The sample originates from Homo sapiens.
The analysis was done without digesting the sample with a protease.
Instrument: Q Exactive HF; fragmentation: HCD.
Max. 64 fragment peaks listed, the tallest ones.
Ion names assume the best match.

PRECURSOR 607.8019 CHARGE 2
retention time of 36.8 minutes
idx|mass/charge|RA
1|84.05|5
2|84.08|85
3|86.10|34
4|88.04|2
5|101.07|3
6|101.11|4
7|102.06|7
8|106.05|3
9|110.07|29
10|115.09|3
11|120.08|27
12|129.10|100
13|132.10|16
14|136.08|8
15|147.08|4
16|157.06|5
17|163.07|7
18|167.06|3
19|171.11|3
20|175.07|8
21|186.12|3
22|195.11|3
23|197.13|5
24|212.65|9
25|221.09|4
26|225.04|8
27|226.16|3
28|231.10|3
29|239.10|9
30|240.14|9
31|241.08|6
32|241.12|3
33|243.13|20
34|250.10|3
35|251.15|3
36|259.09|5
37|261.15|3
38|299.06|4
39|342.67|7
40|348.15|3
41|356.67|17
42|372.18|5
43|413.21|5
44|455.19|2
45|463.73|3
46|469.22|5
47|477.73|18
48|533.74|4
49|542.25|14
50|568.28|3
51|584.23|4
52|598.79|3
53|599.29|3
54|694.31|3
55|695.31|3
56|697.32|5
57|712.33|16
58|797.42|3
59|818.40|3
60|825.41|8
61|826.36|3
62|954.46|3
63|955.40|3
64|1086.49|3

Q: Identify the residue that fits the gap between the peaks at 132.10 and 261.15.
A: That is a gap of 129.05, so it matches glutamate (E) (residue mass 129.04).

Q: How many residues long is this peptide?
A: It has 10 residues.

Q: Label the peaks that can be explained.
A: y(1) +L (132.10) | y(2) +E (261.15) | y(9) (1086.49) | b(6) (712.33) | b(6) 2+ (356.67) | b(7) +I (825.41) | b(7) 2+ (413.21) | b(8) +E (954.46) | b(8) 2+ (477.73) | b(9) 2+ +E (542.25) | y(2)-H2O (243.13) | y(3)-H2O (372.18) | b(2)-H2O (240.14) | b(2)-NH3 (241.12) | b(6)-H2O (694.31) | b(6)-NH3 (695.31) | b(6)-NH3 2+ (348.15) | b(8)-NH3 2+ (469.22) | b(9)-NH3 2+ (533.74) | a(1) (101.11) | a(7) (797.42) | precursor-H2O 2+ (598.79) | precursor-NH3 2+ (599.29) | ETSH internal (455.19) | Imm-E-H2O (84.05) | Imm-K-NH3 (84.08) | Imm-L/I (86.10) | Imm-E (102.06) | Imm-H (110.07)

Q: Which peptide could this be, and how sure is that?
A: KEETSHIEEL
Est. probability: 99%

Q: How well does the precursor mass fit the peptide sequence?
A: Calculation gives m/z 607.7986, hence an error of +5.4 ppm.

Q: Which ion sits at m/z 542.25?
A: The ion b(9) 2+ gives the peak at m/z 542.25; it corresponds to the first 9 residues (KEETSHIEE), charge 2+.